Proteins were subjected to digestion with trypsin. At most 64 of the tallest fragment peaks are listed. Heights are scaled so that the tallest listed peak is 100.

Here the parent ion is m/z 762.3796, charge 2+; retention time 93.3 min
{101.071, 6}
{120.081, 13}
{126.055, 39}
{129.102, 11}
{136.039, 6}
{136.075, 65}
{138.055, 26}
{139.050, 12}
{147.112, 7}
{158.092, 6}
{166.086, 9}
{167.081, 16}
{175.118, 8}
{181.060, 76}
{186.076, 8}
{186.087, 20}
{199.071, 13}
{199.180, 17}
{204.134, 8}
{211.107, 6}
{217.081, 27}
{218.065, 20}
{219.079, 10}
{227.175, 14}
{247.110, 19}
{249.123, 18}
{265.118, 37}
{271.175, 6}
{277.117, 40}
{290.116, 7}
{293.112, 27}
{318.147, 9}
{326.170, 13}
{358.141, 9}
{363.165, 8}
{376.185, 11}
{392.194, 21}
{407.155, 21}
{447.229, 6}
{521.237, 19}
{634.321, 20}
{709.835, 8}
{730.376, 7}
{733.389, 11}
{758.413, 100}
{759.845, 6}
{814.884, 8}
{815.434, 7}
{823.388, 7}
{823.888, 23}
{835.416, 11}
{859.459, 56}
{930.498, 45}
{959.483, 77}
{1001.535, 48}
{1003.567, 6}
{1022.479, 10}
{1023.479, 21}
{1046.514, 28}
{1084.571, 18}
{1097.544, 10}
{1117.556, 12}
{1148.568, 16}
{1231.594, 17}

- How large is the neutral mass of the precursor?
  Mass (neutral) 1522.745 Da, computed as (m/z − 1.00728) × 2.

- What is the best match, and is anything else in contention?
  FEVM(ox)AATPTLSNAR
Certainty: high
Next best: -

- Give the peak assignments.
  175.118,y1
447.229,y4
758.413,y7
859.459,y8
930.498,y9
1001.535,y10
1148.568,y11
277.117,b2
376.185,b3
158.092,y1-NH3
1084.571,y11-CH4SO
249.123,a2
730.376,precursor-CH4SO²⁺
290.116,internal-M(ox)AA
318.147,internal-VM(ox)A
120.081,imm(F)

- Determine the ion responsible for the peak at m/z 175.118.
  m/z 175.118 represents y1, namely the last residue (R), charge 1+.